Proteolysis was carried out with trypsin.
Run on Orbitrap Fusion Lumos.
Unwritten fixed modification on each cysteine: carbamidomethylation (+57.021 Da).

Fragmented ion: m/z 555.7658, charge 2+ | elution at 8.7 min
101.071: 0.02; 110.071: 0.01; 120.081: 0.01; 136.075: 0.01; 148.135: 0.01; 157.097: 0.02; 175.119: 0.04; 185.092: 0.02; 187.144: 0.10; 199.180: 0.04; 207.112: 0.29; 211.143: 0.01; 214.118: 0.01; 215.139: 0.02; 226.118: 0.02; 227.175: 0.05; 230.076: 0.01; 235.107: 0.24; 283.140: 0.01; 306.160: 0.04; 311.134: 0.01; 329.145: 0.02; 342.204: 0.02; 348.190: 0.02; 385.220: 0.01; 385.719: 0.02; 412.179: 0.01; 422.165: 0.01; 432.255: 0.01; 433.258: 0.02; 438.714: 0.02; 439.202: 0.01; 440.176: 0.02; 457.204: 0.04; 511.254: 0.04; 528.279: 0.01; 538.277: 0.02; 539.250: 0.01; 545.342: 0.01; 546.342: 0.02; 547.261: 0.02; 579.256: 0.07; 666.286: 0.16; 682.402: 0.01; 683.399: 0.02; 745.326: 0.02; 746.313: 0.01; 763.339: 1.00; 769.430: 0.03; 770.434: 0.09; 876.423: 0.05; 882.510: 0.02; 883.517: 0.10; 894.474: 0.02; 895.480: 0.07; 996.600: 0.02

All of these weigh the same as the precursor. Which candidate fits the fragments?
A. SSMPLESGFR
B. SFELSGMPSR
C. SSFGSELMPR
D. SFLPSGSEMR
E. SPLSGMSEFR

D = SFLPSGSEMR. Matched b and y fragment ions: 1 for A, 5 for B, 1 for C, 9 for D and 2 for E.

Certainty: 99%
What each peak is: y1 at 175.119, y2 at 306.160, y5 at 579.256, y6 at 666.286, y7 at 763.339, y8 at 876.423, y8^2+ at 438.714, b2 at 235.107, b3 at 348.190, y7-18 at 745.326, y7-17 at 746.313, a2 at 207.112, internal PS-28 at 157.097, internal PS at 185.092, internal LP at 211.143, internal PSGS at 329.145, imm. F at 120.081